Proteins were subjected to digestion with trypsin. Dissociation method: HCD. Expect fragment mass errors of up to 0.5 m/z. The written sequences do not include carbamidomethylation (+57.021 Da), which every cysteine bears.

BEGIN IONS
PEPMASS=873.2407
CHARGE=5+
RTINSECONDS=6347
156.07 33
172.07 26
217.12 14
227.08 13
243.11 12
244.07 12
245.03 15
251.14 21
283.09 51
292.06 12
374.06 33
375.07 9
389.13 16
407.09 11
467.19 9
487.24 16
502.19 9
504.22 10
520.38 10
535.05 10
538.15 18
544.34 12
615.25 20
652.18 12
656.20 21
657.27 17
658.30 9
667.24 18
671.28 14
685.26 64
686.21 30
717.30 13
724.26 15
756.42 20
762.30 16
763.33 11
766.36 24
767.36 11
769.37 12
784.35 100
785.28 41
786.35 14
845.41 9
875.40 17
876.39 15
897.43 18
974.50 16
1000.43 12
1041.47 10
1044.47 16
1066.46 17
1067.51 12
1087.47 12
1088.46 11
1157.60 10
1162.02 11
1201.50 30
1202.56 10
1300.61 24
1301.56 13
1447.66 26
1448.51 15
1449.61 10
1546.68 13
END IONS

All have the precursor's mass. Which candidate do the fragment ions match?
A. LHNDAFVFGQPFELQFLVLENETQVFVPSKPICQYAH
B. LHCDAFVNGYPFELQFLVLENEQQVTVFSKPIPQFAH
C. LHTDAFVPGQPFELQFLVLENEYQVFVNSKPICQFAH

(C)
Series b and y, matched ions: 4 for A, 8 for B and 22 for C.

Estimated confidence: confident, 98%
Annotated peaks: 156.07 -> y1, 227.08 -> y2, 251.14 -> b2, 374.06 -> y3, 375.07 -> y3 13C, 467.19 -> b4, 502.19 -> y4, 538.15 -> b5, 544.34 -> y9^2+, 667.24 -> b6-18, 685.26 -> b6, 686.21 -> b6 13C, 724.26 -> y12^2+, 766.36 -> b7-18, 767.36 -> b7-18 13C, 784.35 -> b7, 785.28 -> b7 13C, 1000.43 -> y8, 1066.46 -> b10, 1067.51 -> b10 13C, 1087.47 -> y9, 1162.02 -> y19^2+, 1201.50 -> y10, 1202.56 -> y10 13C, 1300.61 -> y11, 1301.56 -> y11 13C, 1447.66 -> y12, 1448.51 -> y12 13C, 1546.68 -> y13